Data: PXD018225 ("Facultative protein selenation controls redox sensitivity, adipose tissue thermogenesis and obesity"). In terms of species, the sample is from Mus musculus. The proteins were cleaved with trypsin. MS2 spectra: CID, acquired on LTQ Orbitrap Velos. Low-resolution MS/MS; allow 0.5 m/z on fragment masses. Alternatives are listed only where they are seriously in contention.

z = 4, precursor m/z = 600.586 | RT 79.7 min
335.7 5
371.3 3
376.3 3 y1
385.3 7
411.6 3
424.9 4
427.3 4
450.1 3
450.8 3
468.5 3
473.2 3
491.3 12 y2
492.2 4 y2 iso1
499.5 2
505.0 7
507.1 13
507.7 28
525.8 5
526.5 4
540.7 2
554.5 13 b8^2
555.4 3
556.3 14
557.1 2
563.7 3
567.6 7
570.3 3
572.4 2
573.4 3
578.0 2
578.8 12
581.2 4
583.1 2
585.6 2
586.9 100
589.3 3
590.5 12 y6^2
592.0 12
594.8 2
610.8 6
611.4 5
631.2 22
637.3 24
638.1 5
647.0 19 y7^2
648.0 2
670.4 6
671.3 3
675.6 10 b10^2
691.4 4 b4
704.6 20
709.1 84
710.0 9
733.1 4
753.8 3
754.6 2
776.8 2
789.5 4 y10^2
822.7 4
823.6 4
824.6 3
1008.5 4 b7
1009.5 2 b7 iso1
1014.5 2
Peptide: (+229.16)-VAQYMADVLEDSK(+229.16)DK(+229.16), probable
Modifications: a TMT 6/10/11-plex tag on the N-terminus, a TMT 6/10/11-plex tag on K13 and a TMT 6/10/11-plex tag on K15
Chemical formula: C97[13C]12H178N21[15N]3O33S
Cleavages seen: 8 of 14
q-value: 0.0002
Measured neutral mass: 2398.315 Da